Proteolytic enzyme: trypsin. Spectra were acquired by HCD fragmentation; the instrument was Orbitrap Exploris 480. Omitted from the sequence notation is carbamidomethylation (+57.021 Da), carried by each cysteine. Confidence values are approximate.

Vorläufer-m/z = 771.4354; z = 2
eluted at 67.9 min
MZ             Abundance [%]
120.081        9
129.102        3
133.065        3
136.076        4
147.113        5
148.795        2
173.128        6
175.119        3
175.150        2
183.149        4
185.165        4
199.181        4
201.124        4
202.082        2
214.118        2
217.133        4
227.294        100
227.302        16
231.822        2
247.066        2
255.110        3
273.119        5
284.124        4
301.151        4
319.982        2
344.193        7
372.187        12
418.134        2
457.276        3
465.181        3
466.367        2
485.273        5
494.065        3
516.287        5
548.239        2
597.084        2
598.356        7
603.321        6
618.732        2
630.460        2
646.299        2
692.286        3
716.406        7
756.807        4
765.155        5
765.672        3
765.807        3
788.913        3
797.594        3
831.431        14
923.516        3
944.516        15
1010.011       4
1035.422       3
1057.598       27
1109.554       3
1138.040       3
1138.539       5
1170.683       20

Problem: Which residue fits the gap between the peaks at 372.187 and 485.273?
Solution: Observed difference: 113.086. Matching residue: leucine or isoleucine (L/I). Residue mass: 113.084.

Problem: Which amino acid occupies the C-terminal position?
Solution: The residue is arginine (R).

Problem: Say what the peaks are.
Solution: 175.119 [y1+]; 516.287 [y5+]; 603.321 [y6+]; 716.406 [y7+]; 831.431 [y8+]; 944.516 [y9+]; 1057.598 [y10+]; 1170.683 [y11+]; 273.119 [b3+]; 372.187 [b4+]; 485.273 [b5+]; 598.356 [b6+]; 255.110 [b3-H2O+]; 344.193 [a4+]; 457.276 [a5+]; 301.151 [internal-SNV]

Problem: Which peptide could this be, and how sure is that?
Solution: ASNVILLDLSGNGLR
Confidence in the match: 0.99

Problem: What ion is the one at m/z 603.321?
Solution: mz=603.321; ion=y6+; description=the last 6 residues (SGNGLR), charge 1+